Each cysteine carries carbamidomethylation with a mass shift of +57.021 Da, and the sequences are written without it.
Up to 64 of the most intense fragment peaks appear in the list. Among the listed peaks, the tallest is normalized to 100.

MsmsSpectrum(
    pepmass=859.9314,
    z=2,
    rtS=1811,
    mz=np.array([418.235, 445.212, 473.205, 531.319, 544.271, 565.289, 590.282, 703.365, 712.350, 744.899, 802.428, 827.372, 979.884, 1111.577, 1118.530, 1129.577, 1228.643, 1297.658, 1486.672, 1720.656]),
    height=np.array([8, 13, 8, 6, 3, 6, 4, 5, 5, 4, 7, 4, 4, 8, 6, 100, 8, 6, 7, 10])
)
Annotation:
ion	m/z
y4	418.235
b4-H2O	473.205
y5	531.319
y11^2+	565.289
b5	590.282
y7	703.365
y8	802.428
y11-H2O	1111.577
y11	1129.577
y12	1228.643
Ranked matches:
1. EPTYVPTEVGDIN[+0.9840]GVK [very likely, 85%]
Mods: deamidation on N13 | Molecular formula: C76H119N17O28 | Calculated mass: 1717.8410 Da | Share of listed intensity explained: 72% | Backbone bonds with an ion: 6 of 15 | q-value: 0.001 | Neutral mass: 1717.848 Da | Stretches of unproven order: E1-Y4, P6-E8, G10-D11, N13-K16

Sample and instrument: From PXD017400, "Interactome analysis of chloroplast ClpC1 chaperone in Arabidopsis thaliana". The sample was sourced from Arabidopsis thaliana. Conditions of this sample: material: rosette leaf, StrepTactin affinity eluate. Proteolysis: trypsin. The experiment used Q Exactive as its mass spectrometer.